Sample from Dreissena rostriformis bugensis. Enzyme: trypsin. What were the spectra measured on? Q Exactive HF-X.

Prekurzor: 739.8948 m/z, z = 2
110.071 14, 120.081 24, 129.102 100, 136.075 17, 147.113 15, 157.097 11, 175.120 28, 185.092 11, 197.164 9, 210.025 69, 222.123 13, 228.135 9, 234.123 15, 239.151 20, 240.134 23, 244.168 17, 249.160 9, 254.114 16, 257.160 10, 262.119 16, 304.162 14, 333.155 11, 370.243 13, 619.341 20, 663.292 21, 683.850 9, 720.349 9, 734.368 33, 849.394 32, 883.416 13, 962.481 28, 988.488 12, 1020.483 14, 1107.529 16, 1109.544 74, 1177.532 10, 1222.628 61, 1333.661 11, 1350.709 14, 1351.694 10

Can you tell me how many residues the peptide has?
It contains 12 residues.

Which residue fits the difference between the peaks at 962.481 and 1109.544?
The gap is 147.063, which matches phenylalanine (F), residue mass 147.068.

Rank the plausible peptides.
{"KQIFIDDETLTR": 0.99}

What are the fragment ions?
{"175.120": "y1", "619.341": "y5", "734.368": "y6", "849.394": "y7", "962.481": "y8", "1109.544": "y9", "1222.628": "y10", "1350.709": "y11", "257.160": "b2", "370.243": "b3", "1333.661": "y11-NH3", "239.151": "b2-H2O", "240.134": "b2-NH3", "120.081": "Imm-F"}

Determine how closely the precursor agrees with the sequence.
The calculated value is m/z 739.8961, and the resulting error is -1.8 ppm.

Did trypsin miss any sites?
1 missed, following K1.

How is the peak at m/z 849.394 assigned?
Ion: y7. m/z: 849.394. Corresponds to the last 7 residues (DDETLTR), charge 1+.